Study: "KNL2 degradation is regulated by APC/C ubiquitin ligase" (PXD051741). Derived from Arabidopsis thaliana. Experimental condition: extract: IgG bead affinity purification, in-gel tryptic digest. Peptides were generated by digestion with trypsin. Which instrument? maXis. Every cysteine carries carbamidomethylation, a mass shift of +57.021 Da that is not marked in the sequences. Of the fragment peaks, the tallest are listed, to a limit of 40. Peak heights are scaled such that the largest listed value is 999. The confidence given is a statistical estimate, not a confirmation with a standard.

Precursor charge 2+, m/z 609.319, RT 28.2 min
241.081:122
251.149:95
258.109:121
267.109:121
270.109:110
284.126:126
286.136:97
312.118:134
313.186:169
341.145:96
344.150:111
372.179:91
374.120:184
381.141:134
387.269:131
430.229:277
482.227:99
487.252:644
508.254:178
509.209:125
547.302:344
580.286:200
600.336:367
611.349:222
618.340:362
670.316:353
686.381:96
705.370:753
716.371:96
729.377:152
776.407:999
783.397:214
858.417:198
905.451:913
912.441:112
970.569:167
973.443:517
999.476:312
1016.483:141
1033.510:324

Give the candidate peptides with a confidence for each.
AIQEASACIVR
ID confidence: 99%

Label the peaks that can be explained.
internal QE 258.11, b3 313.19, y3 387.27, y9-18^2+ 508.25, y4 547.30, y5 618.34, y6 705.37, y7 776.41, y8 905.45, y9-17 1016.48, y9 1033.51
Likely interfering peptide: AAVDEELGPDAK, 2+, precursor 607.80. Ions: y4 430.23, y5 487.25, y6 600.34, y7 729.38, y8 858.42, y9 973.44